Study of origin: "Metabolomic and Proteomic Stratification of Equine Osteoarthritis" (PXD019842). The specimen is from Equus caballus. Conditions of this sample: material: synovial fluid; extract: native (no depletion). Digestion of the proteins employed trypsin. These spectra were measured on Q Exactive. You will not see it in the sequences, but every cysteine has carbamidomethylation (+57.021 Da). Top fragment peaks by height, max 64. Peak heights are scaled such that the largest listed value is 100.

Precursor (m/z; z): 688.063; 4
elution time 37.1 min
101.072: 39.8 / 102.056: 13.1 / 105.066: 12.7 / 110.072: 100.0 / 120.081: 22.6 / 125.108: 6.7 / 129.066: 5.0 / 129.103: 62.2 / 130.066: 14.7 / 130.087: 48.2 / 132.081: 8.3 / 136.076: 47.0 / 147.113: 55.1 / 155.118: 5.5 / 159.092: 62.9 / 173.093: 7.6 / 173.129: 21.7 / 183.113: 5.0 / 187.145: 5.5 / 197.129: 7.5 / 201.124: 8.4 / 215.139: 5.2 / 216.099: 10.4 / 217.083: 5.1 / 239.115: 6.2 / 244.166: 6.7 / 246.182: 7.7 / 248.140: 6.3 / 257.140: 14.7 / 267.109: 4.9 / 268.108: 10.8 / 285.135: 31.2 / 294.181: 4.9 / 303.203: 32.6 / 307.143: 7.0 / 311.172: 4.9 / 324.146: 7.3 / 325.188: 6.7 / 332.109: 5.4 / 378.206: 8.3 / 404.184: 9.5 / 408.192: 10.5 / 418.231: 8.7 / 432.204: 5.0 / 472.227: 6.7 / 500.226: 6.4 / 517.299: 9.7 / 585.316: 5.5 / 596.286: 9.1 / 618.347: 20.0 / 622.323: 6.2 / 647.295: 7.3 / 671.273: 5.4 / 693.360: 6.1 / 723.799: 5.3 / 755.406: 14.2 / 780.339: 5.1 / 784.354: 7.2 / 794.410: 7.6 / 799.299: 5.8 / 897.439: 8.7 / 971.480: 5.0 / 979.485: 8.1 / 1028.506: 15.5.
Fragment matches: 147.113 y1; 246.182 y2; 303.203 y3; 418.231 y4; 517.299 y5; 618.347 y6; 755.406 y7; 378.206 y7^2+; 971.480 y9; 1028.506 y10; 596.286 y11^2+; 201.124 b2; 897.439 b7; 129.103 y1-H2O; 130.087 y1-NH3; 183.113 b2-H2O; 311.172 b3-H2O; 173.129 a2; 216.099 SQ internal; 217.083 TD internal; 239.115 HT internal; 257.140 FH-CO internal; 267.109 EH internal; 285.135 FH internal; 324.146 HW internal; 332.109 TDD internal; 432.204 FHF internal; 500.226 SQFH internal; 101.072 Q immonium; 102.056 E immonium; 110.072 H immonium; 120.081 F immonium; 136.076 Y immonium; 159.092 W immonium
Likeliest peptide: LSQFHFHWGSTDDYGSEHTVDGVK (0.99)
Modifications: none
Elemental formula: C123H169N33O40
Calculated mass: 2748.2205 Da
Matched intensity: 77%
Bond coverage: 12 of 23
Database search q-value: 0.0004
Source protein: Carbonic anhydrase (CA1, F6ZBG0)
Protein's organism: Equus caballus
Neutral mass: 2748.223 Da
Order not fixed by the main ion series: L1-S2, Q3-H7, W8-D13, S16-E17